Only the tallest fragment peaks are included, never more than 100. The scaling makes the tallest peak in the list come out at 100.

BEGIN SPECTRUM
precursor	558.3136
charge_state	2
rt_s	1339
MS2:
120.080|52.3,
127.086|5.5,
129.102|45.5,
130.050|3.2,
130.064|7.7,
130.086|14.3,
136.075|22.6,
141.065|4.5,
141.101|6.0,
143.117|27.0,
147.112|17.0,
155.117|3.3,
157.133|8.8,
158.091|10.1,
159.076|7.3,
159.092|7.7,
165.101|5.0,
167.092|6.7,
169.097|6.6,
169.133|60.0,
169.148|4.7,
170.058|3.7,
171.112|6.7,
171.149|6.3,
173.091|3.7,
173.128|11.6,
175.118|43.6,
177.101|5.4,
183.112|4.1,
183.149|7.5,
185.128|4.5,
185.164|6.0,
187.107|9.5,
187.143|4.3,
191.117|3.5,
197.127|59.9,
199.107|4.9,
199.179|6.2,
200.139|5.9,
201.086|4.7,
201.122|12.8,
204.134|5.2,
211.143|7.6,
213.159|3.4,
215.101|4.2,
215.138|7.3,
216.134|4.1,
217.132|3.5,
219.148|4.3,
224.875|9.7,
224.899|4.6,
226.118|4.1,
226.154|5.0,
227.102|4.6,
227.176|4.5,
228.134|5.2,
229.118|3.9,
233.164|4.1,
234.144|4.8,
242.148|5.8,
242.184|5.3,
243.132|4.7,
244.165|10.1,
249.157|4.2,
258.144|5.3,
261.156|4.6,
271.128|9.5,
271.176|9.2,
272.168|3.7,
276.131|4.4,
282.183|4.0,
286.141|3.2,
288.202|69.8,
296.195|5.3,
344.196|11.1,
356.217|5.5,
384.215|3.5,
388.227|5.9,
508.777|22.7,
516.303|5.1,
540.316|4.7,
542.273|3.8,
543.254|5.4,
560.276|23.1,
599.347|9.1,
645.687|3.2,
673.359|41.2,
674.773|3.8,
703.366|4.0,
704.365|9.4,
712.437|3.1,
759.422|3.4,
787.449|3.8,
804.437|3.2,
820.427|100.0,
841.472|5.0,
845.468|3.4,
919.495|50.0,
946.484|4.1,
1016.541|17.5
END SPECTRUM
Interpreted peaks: [(120.080, "immonium F"), (158.091, "y1-NH3"), (169.133, "a2"), (175.118, "y1"), (197.127, "b2"), (233.164, "int FL-CO"), (258.144, "int LD(cam)-CO"), (261.156, "int FL"), (286.141, "int LD(cam)"), (296.195, "b3"), (344.196, "int PVF"), (388.227, "y4"), (508.777, "y9 2+"), (543.254, "y5-NH3"), (560.276, "y5"), (673.359, "y6"), (820.427, "y7"), (919.495, "y8"), (1016.541, "y9")]
Ranking:
* VPVFLD(cam)GGVR, probability 0.75
* other, probability 0.25
Measured neutral mass: 1114.613 Da

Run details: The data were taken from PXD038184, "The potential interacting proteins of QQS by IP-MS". Organism: Arabidopsis thaliana. Experimental condition: material: anthers; time: flower stage 12-15; extract: immunoprecipitate. The digest was prepared with trypsin. Note that the data were acquired on LTQ with HCD fragmentation.